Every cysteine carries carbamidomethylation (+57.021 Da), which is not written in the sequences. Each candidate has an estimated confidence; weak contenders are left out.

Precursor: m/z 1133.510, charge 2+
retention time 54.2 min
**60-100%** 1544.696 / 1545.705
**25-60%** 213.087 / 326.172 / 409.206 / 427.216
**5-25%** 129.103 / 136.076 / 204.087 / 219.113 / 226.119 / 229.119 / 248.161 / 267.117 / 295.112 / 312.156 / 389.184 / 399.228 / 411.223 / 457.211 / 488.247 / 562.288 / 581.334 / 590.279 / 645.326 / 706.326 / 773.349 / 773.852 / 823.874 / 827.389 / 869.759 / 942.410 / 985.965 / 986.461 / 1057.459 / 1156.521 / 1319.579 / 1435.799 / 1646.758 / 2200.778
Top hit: YMPDLTPQ[Deamidated]YVDDMDGLYTK 65% or YMPDLTPQYVDDMDGLYTK with an M+1 precursor 25%
Species: Homo sapiens
Ions assigned (best match): 129.10 = y1-H2O, 136.08 = imm Y, 213.09 = int(PD), 229.12 = int(DL), 248.16 = y2, 267.12 = a2, 295.11 = b2, 326.17 = int(PDL), 411.22 = y3, 457.21 = int(MPDL), 581.33 = y5, 773.35 = y13++, 773.85 = y13++ isotope, 823.87 = y14++, 827.39 = y7, 942.41 = y8, 986.46 = y17++, 1057.46 = y9, 1156.52 = y10, 1319.58 = y11, 1545.71 = y13, 1646.76 = y14

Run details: In terms of species, the sample is from Homo sapiens. Protease: trypsin. Fragment ions were generated by HCD.